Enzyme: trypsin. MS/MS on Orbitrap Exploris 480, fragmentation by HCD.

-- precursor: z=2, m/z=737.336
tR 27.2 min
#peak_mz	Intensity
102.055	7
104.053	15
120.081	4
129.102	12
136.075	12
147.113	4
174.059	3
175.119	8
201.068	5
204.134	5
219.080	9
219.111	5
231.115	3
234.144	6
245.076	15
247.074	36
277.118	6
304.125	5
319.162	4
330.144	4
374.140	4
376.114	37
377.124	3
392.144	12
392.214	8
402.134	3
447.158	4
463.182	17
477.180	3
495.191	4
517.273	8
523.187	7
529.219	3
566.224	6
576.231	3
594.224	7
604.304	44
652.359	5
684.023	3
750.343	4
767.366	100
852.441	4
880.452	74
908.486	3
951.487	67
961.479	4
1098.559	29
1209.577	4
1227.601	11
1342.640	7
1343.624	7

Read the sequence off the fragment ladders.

Precursor m/z = 737.336, charge = 2+, neutral mass = 1472.657 Da.

Reading from the C-terminal end, the y series starts at water plus a proton (19.018):
y1 175.119: +156.101 = R
y(n) 517.273: +342.154 = a stretch that the mass alone does not identify
y(n) 604.304: +87.031 = S
y(n) 767.366: +163.062 = Y
y(n) 880.452: +113.086 = L/I
y(n) 951.487: +71.035 = A
y(n) 1098.559: +147.072 = F
y(n) 1227.601: +129.042 = E
y(n) 1342.640: +115.039 = D
What is left from the last y ion to MH+: 131.02 = M

Beginning at a proton (1.007), read the b ions from the N-terminus:
b2 247.074: +246.067 = a mass that would fit D + M
b3 376.114: +129.040 = E
b4 523.187: +147.073 = F
b5 594.224: +71.037 = A

Combined: MDEFALYS(342.154 Da)R. These steps give only the mass of each gap. L stands for leucine or isoleucine, which have the same mass.

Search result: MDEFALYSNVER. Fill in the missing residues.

Gap 342.154 -> NVE (342.154)
Total: 1472.661 Da calculated, 1472.657 Da from the precursor.

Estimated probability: 99%
Fragment assignments:
102.055	imm(E)
104.053	imm(M)
120.081	imm(F)
136.075	imm(Y)
175.119	y(1)
219.080	a(2)
219.111	internal-FA
245.076	internal-DE
247.074	b(2)
277.118	internal-EF
376.114	b(3)
392.144	internal-DEF
463.182	internal-DEFA
495.191	a(4)
517.273	y(4)
523.187	b(4)
566.224	a(5)
594.224	b(5)
604.304	y(5)
750.343	y(6)-NH3
767.366	y(6)
880.452	y(7)
951.487	y(8)
1098.559	y(9)
1209.577	y(10)-H2O
1227.601	y(10)
1342.640	y(11)